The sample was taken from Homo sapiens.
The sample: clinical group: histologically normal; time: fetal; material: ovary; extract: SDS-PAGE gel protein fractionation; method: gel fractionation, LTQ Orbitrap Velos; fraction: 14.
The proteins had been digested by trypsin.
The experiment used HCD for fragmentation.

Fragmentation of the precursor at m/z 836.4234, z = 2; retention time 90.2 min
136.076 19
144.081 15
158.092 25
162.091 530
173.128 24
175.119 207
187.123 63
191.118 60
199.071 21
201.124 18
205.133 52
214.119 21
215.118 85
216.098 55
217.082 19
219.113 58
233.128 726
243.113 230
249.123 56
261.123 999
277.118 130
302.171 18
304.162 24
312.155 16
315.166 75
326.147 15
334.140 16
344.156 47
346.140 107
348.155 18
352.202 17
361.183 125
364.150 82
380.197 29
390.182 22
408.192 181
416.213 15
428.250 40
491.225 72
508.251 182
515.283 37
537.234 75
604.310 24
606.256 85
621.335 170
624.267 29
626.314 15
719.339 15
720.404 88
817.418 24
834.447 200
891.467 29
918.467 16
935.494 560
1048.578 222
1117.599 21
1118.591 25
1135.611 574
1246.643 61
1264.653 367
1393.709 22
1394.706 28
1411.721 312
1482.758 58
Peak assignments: 158.092 -> y1-NH3, 162.091 -> a1, 173.128 -> int(SI-CO), 175.119 -> y1, 191.118 -> int(AF-CO), 199.071 -> int(ES-H2O), 201.124 -> int(SI), 214.119 -> int(NV), 216.098 -> int(TN), 217.082 -> int(ES), 219.113 -> int(AF), 233.128 -> a2, 243.113 -> b2-H2O, 249.123 -> int(FE-CO), 261.123 -> b2, 277.118 -> int(FE), 302.171 -> int(SIT), 304.162 -> y2, 315.166 -> int(TNV), 334.140 -> int(FGE), 344.156 -> y3-NH3, 346.140 -> int(FES-H2O), 348.155 -> int(AFE), 361.183 -> y3, 364.150 -> int(FES), 380.197 -> a3, 390.182 -> b3-H2O, 408.192 -> b3, 416.213 -> int(SITN), 428.250 -> int(ITNV), 491.225 -> y4-NH3, 508.251 -> y4, 537.234 -> b4, 604.310 -> y5-NH3, 606.256 -> b5-H2O, 621.335 -> y5, 624.267 -> b5, 719.339 -> b6-H2O, 720.404 -> y6, 817.418 -> y7-NH3, 834.447 -> y7, 918.467 -> y8-NH3, 935.494 -> y8, 1048.578 -> y9, 1117.599 -> y10-H2O, 1118.591 -> y10-NH3, 1135.611 -> y10, 1246.643 -> y11-H2O, 1264.653 -> y11, 1393.709 -> y12-H2O, 1394.706 -> y12-NH3, 1411.721 -> y12, 1482.758 -> y13
Proposed peptide: (ac)-FAFESITNVIFGER (high, 99%)
PTMs: acetylation on the N-terminus; Chemical formula: C78H114N18O23; Theoretical neutral mass: 1670.8304 Da; Mass error: +1.1 ppm; Intensity explained: 95%; Bonds covered: 13 of 13